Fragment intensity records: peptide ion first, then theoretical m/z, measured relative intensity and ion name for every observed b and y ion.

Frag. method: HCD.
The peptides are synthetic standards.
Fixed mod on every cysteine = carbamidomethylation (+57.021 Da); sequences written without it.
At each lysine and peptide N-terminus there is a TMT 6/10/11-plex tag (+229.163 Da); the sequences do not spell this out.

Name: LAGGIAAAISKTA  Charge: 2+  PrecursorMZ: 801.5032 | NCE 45
```
343.254(100) [b1]
528.334(93) [b4]
712.456(70) [b6]
783.493(66) [b7]
641.418(62) [b5]
414.291(43) [b2]
854.530(43) [b8]
471.313(39) [b3]
635.393(37) [y4]
548.361(18) [y3]
748.477(14) [y5]
819.514(12) [y6]
890.551(12) [y7]
967.614(10) [b9]
961.588(8) [y8]
1054.646(3) [b10]
1188.715(3) [y11]
1259.752(3) [y12]
```

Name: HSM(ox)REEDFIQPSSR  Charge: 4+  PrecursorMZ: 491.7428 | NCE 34
```
446.236(100) [y4]
565.759(97) [b7 2+]
639.293(90) [b8 2+]
695.835(24) [b9 2+]
377.508(19) [b7 3+]
574.294(14) [y5]
223.622(12) [y4 2+]
349.183(10) [y3]
175.119(6) [y1]
682.334(6) [y11 2+]
262.151(3) [y2]
759.864(3) [b10 2+]
426.531(2) [b8 3+]
508.245(2) [b6 2+]
367.229(1) [b1]
539.263(1) [b11 3+]
```

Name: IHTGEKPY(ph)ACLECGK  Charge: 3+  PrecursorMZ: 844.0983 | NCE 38
```
562.845(100) [b6 2+]
343.254(96) [b1]
593.328(54) [y3]
480.313(47) [b2]
376.276(41) [y1]
433.297(35) [y2]
1406.605(35) [y9]
767.425(33) [b5]
835.455(33) [y5]
722.370(32) [y4]
882.435(23) [y10 2+]
1025.991(20) [y13 2+]
995.485(19) [y6]
1094.520(17) [y14 2+]
581.361(15) [b3]
975.467(13) [y12 2+]
1066.522(13) [y7]
768.405(11) [b9 2+]
703.806(8) [y9 2+]
732.886(7) [b8 2+]
904.962(7) [b11 2+]
1124.683(7) [b6]
```